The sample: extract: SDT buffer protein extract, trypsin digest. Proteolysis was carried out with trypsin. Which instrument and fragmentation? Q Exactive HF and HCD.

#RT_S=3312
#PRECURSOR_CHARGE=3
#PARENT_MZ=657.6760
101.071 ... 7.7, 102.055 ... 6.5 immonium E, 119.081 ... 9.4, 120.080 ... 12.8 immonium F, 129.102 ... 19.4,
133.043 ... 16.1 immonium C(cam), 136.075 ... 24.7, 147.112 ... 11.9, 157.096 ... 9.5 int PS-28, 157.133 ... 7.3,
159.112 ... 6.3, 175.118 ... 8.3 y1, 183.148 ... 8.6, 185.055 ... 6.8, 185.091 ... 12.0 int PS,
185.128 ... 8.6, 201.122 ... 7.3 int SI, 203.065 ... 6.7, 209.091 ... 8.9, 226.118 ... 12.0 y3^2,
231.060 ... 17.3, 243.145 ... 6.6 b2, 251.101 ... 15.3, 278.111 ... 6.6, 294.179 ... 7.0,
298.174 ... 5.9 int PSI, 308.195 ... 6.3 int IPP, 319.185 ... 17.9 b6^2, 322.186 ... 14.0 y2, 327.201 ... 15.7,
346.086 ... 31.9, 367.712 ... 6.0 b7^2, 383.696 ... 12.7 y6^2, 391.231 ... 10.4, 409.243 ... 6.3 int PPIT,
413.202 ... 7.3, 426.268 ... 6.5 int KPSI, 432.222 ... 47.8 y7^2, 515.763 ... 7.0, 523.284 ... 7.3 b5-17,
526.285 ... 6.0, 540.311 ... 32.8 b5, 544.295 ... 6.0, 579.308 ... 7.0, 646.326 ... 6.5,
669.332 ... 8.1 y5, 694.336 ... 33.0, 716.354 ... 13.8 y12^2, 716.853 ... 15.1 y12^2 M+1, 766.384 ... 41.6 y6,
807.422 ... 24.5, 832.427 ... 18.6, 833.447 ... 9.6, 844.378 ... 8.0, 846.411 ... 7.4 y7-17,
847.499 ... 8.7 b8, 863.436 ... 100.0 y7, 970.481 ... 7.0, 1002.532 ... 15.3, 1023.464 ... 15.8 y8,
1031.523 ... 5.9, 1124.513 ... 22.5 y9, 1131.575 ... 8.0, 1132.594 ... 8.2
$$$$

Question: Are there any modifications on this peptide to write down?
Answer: Yes, it has carbamidomethylation on C10.

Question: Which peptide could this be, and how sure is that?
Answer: NKPSIPPITC[+57.0215]PPAFEFR
Assignment confidence: 99%